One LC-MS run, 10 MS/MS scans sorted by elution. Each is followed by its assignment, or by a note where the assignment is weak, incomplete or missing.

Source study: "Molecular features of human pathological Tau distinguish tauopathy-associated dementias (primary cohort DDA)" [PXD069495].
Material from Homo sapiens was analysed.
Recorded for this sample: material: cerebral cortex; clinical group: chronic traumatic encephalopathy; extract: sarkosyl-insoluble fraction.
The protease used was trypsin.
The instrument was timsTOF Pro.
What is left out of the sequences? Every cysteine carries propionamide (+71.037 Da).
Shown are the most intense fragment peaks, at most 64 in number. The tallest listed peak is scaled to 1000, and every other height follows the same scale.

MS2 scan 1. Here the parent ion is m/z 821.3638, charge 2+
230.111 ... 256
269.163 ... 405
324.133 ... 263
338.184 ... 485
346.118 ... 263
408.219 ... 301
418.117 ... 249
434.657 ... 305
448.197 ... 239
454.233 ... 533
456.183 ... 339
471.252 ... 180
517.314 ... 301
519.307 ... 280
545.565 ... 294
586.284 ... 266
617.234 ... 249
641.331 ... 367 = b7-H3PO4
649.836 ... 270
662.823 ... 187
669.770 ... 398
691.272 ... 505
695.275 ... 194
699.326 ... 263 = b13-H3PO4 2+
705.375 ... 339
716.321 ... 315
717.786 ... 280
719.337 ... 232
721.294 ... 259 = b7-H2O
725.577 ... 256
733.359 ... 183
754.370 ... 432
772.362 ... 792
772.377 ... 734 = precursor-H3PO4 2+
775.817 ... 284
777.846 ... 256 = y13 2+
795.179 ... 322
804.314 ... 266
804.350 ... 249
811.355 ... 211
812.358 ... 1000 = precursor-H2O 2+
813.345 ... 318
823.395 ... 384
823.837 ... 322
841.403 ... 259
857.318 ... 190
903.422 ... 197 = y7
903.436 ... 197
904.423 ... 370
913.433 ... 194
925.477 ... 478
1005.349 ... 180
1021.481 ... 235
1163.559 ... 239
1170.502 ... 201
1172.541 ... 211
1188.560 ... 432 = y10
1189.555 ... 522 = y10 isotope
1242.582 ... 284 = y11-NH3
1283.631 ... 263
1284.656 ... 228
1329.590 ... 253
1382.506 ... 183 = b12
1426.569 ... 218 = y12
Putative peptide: SKS[Phospho]APTSPCDQEIK
Confidence in the match: 60%
Could also be: S[Phospho]KSAPTSPCDQEIK - 20%; something unlisted - 20%
Same sequence; the site is what is uncertain.

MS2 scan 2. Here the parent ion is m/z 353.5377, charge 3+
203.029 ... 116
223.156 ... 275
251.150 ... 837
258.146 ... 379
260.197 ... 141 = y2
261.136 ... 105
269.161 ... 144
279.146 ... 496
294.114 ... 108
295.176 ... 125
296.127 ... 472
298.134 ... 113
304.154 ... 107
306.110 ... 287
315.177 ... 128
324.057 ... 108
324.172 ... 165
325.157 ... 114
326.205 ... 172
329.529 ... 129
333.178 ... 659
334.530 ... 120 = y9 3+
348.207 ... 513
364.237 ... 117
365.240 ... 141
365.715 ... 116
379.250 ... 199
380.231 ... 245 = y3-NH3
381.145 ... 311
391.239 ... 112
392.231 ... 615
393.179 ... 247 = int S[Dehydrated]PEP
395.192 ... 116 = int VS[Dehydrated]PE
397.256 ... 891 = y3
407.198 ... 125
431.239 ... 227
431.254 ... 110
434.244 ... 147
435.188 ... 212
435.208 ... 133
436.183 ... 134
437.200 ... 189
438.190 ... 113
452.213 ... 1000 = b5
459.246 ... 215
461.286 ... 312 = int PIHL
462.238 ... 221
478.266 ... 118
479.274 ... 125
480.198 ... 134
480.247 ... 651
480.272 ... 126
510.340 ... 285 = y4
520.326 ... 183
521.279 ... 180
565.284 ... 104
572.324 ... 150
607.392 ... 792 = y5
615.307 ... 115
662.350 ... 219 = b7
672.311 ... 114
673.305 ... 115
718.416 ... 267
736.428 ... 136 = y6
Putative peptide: GVS[Dehydrated]PEPIHLK
Confidence in the match: 75%
Could also be: GVSPE[Dehydrated]PIHLK - 15%; something unlisted - 10%
Same sequence; the site is what is uncertain.

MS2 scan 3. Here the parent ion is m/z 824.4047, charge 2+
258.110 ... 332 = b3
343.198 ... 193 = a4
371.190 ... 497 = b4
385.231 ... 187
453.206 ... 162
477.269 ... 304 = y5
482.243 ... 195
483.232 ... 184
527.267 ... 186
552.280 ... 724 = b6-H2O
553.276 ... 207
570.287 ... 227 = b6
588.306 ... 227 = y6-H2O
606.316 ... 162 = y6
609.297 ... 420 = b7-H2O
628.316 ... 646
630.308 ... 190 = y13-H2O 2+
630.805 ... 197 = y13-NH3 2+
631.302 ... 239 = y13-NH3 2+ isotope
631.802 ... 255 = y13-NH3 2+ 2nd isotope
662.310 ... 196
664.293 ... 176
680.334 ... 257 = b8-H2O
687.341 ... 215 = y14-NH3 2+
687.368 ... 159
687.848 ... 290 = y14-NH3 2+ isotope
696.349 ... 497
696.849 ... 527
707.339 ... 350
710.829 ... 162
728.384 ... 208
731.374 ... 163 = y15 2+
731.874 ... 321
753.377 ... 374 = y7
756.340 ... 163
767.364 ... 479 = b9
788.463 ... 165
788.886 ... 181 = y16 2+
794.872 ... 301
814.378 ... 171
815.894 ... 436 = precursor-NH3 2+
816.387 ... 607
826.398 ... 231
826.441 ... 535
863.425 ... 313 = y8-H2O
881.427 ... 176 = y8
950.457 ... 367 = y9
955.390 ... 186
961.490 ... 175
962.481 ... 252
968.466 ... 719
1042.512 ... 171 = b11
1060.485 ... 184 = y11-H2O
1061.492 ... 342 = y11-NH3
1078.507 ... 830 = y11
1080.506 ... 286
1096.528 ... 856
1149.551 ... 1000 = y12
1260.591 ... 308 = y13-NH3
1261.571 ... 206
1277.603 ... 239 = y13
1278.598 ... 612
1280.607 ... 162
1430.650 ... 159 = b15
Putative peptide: ADALQAGAS[Dehydrated]QFETSAAK
Confidence in the match: 65%
Could also be: something unlisted - 35%

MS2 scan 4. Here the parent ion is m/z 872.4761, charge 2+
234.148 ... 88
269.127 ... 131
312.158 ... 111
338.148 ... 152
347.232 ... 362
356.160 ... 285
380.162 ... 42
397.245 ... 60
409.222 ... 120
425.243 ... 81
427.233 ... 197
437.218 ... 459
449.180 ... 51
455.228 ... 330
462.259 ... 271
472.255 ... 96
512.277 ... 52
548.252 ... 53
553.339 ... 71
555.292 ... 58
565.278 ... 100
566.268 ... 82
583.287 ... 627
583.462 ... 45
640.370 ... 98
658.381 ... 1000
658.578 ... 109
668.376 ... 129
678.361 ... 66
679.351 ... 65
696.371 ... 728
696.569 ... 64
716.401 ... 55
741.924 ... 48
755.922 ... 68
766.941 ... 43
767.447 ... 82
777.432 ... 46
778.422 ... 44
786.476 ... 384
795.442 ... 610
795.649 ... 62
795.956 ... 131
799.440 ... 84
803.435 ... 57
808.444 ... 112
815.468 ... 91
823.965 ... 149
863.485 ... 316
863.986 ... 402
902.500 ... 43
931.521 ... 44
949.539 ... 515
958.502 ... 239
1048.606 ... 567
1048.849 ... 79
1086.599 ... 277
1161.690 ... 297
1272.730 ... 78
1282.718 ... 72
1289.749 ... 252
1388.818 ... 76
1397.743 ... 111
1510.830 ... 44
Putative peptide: unidentified

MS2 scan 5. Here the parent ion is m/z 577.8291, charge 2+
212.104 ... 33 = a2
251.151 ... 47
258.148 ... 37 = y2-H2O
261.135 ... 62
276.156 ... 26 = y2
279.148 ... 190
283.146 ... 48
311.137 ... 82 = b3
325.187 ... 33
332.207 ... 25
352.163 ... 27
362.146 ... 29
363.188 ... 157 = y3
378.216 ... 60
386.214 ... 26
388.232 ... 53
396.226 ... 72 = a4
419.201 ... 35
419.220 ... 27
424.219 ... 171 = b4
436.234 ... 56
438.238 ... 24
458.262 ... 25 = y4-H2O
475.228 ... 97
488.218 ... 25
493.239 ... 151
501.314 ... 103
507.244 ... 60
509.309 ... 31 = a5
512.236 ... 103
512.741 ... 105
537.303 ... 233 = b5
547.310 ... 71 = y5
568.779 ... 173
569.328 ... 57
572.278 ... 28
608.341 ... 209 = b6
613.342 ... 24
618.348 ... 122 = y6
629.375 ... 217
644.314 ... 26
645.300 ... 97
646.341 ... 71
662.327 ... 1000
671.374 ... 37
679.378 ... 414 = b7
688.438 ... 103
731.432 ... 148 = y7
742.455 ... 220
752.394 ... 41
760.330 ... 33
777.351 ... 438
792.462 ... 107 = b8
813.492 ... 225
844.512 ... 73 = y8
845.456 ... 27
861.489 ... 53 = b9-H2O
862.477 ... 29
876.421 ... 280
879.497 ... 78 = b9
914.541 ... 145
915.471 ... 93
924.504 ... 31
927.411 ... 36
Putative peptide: QE[Dehydrated]ALLAAISEK
Confidence in the match: 85%
Could also be: something unlisted - 15%
Theoretical neutral mass: 1153.6343 Da
Bond coverage: 7 of 10
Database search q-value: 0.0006

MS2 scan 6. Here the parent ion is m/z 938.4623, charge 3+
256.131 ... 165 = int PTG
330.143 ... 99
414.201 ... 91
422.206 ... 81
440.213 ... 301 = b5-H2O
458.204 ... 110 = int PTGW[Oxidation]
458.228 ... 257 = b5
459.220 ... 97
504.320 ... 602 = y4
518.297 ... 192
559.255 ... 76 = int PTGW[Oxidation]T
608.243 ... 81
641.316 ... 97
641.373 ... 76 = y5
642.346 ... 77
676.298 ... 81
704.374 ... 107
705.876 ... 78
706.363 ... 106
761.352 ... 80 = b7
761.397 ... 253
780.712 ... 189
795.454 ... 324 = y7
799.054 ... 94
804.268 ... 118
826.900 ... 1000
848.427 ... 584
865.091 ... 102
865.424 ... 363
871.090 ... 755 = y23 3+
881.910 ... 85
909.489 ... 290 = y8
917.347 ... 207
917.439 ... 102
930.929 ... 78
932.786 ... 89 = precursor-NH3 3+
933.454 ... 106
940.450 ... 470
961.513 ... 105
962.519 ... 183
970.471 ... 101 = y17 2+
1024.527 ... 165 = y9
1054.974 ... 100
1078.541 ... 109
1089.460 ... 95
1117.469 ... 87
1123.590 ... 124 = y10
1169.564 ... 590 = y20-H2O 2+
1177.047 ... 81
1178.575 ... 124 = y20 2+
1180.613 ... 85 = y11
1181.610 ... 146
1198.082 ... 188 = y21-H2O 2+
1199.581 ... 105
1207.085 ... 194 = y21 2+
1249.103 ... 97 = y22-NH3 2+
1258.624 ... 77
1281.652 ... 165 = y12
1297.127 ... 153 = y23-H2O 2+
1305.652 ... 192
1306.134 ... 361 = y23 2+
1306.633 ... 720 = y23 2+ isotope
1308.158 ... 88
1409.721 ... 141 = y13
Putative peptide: TTPTGW[Oxidation]TLDQCIQTGVDNPGHPFIK
Confidence in the match: 75%
Could also be: something unlisted - 25%

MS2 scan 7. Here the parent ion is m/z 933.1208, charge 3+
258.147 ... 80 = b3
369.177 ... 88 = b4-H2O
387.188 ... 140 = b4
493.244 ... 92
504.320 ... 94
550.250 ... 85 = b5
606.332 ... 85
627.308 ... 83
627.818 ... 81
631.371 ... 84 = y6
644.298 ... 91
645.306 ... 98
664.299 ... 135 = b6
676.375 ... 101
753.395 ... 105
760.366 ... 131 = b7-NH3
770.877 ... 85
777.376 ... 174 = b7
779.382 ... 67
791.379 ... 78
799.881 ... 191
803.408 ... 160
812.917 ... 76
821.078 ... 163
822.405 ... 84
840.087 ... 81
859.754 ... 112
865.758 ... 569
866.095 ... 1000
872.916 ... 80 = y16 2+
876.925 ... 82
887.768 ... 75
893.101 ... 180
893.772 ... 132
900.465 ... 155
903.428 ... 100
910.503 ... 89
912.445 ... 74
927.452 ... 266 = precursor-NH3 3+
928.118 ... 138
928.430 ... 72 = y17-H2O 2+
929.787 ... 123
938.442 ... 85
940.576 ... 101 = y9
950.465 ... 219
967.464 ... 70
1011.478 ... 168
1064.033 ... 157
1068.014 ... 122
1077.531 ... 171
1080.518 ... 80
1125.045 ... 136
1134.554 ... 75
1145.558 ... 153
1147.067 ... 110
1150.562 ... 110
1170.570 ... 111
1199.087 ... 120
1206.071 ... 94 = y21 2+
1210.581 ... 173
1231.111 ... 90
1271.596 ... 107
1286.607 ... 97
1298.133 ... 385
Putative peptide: SAVEYNIFEGM[Oxidation]ECH[Oxidation]GSPLVVISQGK
Confidence in the match: 25%
Could also be: SAVEYNIFEGM[Oxidation]ECHGSP[Oxidation]LVVISQGK - 10%; something unlisted - 65%
Same sequence; the site is what is uncertain.

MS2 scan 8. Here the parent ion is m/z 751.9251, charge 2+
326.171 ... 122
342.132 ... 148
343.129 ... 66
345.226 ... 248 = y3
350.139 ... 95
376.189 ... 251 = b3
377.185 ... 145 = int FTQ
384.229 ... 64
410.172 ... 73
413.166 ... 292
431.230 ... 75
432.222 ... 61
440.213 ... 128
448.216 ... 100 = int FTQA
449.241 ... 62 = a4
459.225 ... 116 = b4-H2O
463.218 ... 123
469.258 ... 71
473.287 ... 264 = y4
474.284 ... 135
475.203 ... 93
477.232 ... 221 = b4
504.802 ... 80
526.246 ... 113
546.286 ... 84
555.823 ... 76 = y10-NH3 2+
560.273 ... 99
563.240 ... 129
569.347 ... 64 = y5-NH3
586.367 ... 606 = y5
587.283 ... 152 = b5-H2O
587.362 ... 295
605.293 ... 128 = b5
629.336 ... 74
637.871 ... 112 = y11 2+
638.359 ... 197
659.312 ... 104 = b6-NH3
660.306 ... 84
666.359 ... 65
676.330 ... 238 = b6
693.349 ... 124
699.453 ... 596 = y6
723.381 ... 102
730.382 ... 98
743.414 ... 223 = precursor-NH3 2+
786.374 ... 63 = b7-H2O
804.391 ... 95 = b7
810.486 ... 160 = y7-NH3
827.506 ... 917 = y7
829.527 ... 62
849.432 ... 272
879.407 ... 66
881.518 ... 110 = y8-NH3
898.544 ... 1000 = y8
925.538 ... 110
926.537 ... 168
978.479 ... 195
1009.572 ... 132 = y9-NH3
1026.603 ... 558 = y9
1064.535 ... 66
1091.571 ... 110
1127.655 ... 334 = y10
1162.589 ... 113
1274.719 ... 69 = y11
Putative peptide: LDFTQAQILQGLR
Confidence in the match: 99%
Theoretical neutral mass: 1501.8253 Da
Bond coverage: 9 of 12
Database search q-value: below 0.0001

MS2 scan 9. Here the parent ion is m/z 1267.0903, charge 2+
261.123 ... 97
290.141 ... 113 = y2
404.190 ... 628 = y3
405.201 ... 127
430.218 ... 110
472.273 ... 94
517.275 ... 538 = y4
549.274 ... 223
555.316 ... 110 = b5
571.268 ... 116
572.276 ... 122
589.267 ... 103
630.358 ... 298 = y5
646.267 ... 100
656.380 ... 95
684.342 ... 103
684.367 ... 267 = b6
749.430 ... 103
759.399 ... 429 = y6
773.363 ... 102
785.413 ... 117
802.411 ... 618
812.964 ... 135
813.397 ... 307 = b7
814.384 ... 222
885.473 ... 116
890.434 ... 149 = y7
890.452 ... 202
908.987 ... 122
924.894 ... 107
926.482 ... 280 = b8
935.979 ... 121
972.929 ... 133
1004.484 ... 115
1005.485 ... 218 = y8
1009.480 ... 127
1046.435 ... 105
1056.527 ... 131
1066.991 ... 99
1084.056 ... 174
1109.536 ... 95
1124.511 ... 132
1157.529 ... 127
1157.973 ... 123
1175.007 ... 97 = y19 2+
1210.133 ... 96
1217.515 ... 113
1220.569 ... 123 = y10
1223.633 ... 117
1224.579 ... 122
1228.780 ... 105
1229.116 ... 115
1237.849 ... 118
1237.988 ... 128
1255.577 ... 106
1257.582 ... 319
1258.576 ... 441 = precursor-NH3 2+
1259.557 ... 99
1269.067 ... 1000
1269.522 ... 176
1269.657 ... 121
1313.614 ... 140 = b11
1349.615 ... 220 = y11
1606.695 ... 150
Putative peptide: IAQLEEELEEEQSN[Deamidated]MELLNDR
Confidence in the match: 50%
Could also be: IAQLEEELEEEQ[Deamidated]SNMELLNDR - 40%
Same sequence; the site is what is uncertain.

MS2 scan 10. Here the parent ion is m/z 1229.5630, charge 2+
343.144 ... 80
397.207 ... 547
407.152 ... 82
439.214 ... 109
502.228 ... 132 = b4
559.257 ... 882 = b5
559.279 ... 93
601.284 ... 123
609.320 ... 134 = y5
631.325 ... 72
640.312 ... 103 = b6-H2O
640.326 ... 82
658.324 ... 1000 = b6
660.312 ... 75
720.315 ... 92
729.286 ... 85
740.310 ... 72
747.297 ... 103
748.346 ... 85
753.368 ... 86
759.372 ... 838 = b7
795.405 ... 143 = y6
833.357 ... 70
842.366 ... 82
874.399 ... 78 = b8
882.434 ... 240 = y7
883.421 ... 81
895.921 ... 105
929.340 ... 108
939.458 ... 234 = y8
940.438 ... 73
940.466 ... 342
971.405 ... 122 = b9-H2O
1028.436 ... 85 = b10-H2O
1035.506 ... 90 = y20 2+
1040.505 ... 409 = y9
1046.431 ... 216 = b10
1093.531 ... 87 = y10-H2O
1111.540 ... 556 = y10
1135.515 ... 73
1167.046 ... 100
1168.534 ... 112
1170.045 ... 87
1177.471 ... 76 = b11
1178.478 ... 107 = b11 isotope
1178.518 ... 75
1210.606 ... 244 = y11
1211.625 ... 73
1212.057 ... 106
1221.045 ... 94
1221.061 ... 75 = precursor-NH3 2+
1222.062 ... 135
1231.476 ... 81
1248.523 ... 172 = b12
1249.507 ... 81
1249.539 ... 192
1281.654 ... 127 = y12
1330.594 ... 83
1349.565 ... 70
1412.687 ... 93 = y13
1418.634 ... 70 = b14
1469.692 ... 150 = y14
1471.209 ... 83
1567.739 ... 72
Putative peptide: [Formyl]-VSCLGVTDDGMAVATGSWDSFLK
Confidence in the match: 90%
Theoretical neutral mass: 2457.1192 Da
Bond coverage: 16 of 22
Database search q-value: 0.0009